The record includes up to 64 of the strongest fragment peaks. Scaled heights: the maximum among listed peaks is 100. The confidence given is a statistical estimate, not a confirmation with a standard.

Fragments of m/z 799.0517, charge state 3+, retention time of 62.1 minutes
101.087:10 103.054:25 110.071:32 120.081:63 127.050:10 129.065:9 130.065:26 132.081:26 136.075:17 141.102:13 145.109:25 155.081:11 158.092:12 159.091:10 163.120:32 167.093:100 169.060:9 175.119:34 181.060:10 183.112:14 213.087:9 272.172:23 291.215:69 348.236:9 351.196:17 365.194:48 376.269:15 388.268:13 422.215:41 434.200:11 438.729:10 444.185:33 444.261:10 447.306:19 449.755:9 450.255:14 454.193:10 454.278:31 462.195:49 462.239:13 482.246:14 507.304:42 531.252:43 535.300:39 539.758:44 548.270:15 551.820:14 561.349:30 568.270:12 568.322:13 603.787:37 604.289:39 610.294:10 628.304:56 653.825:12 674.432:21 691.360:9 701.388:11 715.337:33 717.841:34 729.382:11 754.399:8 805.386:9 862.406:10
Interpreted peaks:
175.119 y1
434.200 y4
531.252 y5
628.304 y6
715.337 y7
862.406 y8
365.194 b2
422.215 b3
535.300 b4
729.382 b5
438.729 b6^2
482.246 b7^2
539.758 b8^2
603.787 b9^2
717.841 b11^2
158.092 y1-NH3
610.294 y6-H2O
507.304 a4
701.388 a5
454.193 int PPGSD
110.071 immonium H
120.081 immonium F
136.075 immonium Y
145.109 intact tag
604.289 b9^2+i
Proposed sequence: (itraq4)-YGGLH(cam)FSDQVEVFSPPGSDR - fairly high, 90%
PTMs: an iTRAQ 4-plex tag on the N-terminus and carbamidomethylation on H5
Formula: C104[13C]3H155N28[15N]O34
Monoisotopic mass: 2394.1362 Da
Error: -1.2 ppm
Matched intensity: 48%
Cleavages seen: 15 of 19
From protein: Collagen alpha-2(VI) chain (COL6A2, P12110)
Residues: 96-115
Species: Homo sapiens
Neutral mass: 2394.133 Da

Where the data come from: The biological material was derived from Homo sapiens. Recorded for this sample: material: brain vessel tissue; groups in itraq mix: control and three intracranial aneurysm subgroups (pooled). Enzyme used for proteolysis: trypsin. Mass spectrometer: LTQ Orbitrap. Fragmentation method: HCD.